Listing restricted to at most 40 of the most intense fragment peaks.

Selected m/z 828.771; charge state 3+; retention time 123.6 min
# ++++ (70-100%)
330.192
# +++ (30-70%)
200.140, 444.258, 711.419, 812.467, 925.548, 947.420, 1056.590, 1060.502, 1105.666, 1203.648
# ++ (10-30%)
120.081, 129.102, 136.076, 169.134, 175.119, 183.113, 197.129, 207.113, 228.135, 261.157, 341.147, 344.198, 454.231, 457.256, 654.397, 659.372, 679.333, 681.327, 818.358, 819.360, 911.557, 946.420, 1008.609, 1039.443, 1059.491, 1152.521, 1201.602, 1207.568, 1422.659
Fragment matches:
  261.16 y2 +NK
  911.56 y8
  1008.61 y9 +P
  1105.67 y10 +P
  228.14 b2 +QV
  129.10 y1-H2O
  681.33 b13-H2O++
  200.14 a2
Assignment: QVISEVIADHDGDPPPELLVVNK
Estimated confidence: 60%

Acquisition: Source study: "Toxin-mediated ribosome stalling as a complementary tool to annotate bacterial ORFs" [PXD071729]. Taxon: Mycobacterium tuberculosis H37Rv. The protease used was trypsin. Mass spectrometer: Orbitrap Eclipse.